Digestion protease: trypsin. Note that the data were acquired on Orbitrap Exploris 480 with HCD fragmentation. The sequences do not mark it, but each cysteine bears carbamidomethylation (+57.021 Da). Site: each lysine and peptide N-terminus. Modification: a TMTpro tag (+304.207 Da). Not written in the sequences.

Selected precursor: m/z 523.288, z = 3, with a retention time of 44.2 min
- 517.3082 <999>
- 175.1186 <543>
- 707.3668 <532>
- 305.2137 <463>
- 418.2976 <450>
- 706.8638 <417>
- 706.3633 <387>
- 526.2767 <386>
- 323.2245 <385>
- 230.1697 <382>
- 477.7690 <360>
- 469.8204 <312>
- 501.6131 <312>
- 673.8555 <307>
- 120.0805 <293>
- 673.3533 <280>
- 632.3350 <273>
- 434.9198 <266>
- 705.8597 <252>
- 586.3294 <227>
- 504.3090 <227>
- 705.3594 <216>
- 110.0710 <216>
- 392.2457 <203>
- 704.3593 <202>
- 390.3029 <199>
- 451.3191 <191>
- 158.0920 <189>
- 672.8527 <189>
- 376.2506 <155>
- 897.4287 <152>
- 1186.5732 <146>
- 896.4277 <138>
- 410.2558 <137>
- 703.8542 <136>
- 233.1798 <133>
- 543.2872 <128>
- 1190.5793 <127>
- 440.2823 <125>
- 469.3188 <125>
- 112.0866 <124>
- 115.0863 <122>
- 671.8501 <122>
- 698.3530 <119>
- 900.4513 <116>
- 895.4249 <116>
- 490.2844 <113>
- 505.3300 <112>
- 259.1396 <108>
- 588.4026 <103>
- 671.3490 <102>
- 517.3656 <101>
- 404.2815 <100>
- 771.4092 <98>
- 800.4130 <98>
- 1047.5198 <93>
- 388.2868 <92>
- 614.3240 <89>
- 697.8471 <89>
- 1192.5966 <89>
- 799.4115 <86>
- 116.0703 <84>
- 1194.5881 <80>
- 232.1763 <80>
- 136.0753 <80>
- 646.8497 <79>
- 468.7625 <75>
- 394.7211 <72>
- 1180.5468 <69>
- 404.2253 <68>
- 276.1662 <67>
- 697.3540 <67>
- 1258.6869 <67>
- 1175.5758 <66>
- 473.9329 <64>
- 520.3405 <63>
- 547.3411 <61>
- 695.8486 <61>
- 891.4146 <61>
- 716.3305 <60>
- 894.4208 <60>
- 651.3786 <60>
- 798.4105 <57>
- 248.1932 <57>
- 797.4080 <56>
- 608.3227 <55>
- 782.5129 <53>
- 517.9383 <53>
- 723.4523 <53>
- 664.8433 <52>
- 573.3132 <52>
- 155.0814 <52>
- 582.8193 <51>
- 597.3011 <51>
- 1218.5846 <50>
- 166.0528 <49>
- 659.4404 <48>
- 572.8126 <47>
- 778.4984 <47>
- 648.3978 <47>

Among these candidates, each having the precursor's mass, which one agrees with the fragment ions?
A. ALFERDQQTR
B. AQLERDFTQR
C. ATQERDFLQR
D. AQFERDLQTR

D, peptide AQFERDLQTR. b and y ions matched in the spectrum: 7 for A, 6 for B, 3 for C and 14 for D.

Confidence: 0.99
Assignments: 517.3082 (y4), 175.1186 (y1), 305.2137 (intact tag), 526.2767 (b6++), 120.0805 (immonium F), 632.3350 (y5), 504.3090 (b2), 158.0920 (y1-NH3), 376.2506 (b1), 112.0866 (immonium R-NH3), 900.4513 (y7-NH3), 259.1396 (y2-NH3), 771.4092 (y6-NH3), 1047.5198 (y8-NH3), 614.3240 (y5-H2O), 1192.5966 (y9), 646.8497 (b8++), 468.7625 (b5++), 394.7211 (y6++), 404.2253 (y3), 276.1662 (y2), 1175.5758 (y9-NH3), 651.3786 (b3), 582.8193 (b7++)